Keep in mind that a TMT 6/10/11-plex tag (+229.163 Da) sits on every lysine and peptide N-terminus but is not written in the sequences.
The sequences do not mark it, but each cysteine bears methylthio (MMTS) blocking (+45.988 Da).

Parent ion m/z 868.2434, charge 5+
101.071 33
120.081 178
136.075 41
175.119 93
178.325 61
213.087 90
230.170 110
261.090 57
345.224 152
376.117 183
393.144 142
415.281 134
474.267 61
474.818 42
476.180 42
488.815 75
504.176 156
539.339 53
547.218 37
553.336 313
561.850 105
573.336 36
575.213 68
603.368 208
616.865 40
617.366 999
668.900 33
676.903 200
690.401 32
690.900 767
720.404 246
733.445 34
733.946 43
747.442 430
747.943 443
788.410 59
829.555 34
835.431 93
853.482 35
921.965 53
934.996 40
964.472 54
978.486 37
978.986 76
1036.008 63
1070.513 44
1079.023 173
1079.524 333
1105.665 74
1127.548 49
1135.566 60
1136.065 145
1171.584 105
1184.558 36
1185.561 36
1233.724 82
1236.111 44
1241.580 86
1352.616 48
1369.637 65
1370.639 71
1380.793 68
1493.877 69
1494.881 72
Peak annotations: {"Imm-Q": 101.071, "Imm-F": 120.081, "Imm-Y": 136.075, "y1+": 175.119, "whole tag": 230.170, "y3+": 345.224, "b3++": 415.281, "y4+": 474.267, "b4++": 488.815, "b5++": 553.336, "y5+": 573.336, "b6++": 617.366, "b7++": 690.900, "y6+": 720.404, "b8++": 747.442, "b8++ 13C": 747.943, "b3+": 829.555, "y7+": 835.431, "y8+": 964.472, "y15++": 978.486, "y15++ 13C": 978.986, "y17-NH3++": 1070.513, "y17++": 1079.023, "y17++ 13C": 1079.524, "b5+": 1105.665, "y18++": 1135.566, "y18++ 13C": 1136.065, "y10+": 1184.558, "y10+ 13C": 1185.561, "b6+": 1233.724, "y11+": 1241.580, "y12-NH3+": 1352.616, "y12+": 1369.637, "y12+ 13C": 1370.639, "b7+": 1380.793, "b8+": 1493.877, "b8+ 13C": 1494.881}
Top hit: KIEFEQFLPM(ox)MQAISNNKDQGGYEDFVEGLR
Conf.: 45%
Runners-up: KIEFEQFLPMM(ox)QAISNNKDQGGYEDFVEGLR (prob. 45%)
Protein: Myosin light chain 1/3, skeletal muscle isoform (Myl1, P05977); Location: 101-131

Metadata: The specimen is from Mus musculus. Recorded for this sample: strain: C57BL/6J; material: quadriceps muscle; extract: TiO2 phosphopeptide enrichment (acetyl-lysine flow-through); sex: female; mixed groups: young, aged, aged + Corylin, pooled reference. Protease used: trypsin. Recorded on Orbitrap Fusion Lumos.